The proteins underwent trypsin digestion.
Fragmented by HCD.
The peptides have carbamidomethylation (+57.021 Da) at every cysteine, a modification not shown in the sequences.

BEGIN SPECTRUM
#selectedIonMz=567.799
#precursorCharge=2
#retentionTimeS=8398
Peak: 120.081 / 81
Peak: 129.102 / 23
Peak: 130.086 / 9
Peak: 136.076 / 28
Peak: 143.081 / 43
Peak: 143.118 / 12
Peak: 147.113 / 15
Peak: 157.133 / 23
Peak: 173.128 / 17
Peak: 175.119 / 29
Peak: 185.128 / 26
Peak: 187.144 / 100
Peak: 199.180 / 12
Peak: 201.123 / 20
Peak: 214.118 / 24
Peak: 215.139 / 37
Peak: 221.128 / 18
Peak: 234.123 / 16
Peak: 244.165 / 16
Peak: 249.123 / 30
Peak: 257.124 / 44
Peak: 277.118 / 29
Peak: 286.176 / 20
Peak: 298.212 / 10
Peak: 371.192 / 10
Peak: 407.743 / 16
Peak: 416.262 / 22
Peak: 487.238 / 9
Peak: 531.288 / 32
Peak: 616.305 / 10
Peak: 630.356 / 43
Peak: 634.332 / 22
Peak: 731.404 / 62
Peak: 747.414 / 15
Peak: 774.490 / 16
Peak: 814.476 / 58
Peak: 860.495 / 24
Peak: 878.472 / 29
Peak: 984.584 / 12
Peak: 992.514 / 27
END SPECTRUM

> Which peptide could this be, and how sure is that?
(+43.01)-VNFTVDQIR - probable

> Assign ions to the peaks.
120.081 F immonium | 143.081 b1 | 175.119 y1 | 257.124 b2 | 416.262 y3 | 531.288 y4 | 630.356 y5 | 731.404 y6 | 878.472 y7 | 992.514 y8

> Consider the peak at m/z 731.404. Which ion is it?
m/z 731.404 is assigned as y6, that is, the last 6 residues (TVDQIR), charge 1+.

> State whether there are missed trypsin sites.
Zero missed sites.

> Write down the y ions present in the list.
y1, y3, y4, y5, y6, y7 and y8.